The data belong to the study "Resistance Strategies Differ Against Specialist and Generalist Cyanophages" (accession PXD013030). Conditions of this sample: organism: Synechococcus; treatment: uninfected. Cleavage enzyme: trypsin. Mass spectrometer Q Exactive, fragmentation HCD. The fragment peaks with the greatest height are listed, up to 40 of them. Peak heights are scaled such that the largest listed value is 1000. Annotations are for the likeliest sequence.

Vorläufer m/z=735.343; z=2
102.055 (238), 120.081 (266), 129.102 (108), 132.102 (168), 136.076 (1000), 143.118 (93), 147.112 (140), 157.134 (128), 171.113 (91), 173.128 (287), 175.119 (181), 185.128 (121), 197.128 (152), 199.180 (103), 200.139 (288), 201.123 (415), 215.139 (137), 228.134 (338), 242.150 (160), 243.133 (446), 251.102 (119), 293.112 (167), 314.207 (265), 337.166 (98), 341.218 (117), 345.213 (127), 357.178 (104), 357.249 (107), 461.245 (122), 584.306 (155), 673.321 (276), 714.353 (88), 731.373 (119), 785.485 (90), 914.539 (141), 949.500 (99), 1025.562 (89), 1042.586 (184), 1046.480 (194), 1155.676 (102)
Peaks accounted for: 132.102: y1 +L, 228.134: b2 +[+57.0215]-GL, 341.218: b3 +I, 584.306: b5 +DQ, 731.373: b6 +F, 1046.480: b9 +EAD, 243.133: y2-18, 714.353: b6-17, 200.139: a2, 293.112: int(YE), 357.178: int(IDQ), 102.055: Imm-E, 120.081: Imm-F, 136.076: Imm-Y
Putative peptide: [+57.0215]-GLIDQFEADYEL, 70%